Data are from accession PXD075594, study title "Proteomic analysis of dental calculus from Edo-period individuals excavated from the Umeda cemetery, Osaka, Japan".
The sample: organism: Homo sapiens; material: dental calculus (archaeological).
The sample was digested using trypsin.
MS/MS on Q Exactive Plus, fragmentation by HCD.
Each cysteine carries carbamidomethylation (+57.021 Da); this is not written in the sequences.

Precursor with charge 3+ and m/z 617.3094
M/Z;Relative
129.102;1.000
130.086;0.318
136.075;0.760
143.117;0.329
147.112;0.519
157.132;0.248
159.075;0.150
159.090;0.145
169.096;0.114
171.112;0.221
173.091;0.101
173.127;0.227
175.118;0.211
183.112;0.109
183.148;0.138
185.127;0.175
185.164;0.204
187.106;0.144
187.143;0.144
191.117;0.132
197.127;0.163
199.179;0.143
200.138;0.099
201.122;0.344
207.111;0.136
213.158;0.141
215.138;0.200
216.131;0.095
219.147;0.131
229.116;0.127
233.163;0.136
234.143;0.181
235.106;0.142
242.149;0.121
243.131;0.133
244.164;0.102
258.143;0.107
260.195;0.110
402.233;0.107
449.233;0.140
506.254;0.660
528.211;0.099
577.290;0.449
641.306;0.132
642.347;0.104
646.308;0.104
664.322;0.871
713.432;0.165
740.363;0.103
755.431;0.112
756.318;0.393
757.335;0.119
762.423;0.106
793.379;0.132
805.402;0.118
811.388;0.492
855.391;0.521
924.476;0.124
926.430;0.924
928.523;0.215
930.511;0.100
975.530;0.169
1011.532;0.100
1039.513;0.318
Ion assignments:
147.112 → y_1 +K
234.143 → y_2 +S
449.233 → y_5 +GGT
506.254 → y_6 +G
577.290 → y_7 +A
664.322 → y_8 +S
811.388 → y_9 +F
924.476 → y_10 +L
528.211 → b_5
641.306 → b_6 +I
855.391 → b_8 +DV
926.430 → b_9 +A
1039.513 → b_10 +L
129.102 → y_1-H2O
130.086 → y_1-NH3
216.131 → y_2-H2O
646.308 → y_8-H2O
793.379 → y_9-H2O
159.075 → a_2
143.117 → int GI-CO
157.132 → int AL-CO
171.112 → int GI
185.127 → int AL
201.122 → int ID-CO
207.111 → int FS-CO
229.116 → int ID
235.106 → int FS
Peptide call: ADFHGIDVALFSAGGGTSK 99%
Mass error: +3.1 ppm | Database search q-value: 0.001 | Order taken from the database: A1-G5, D7-V8, G15-T17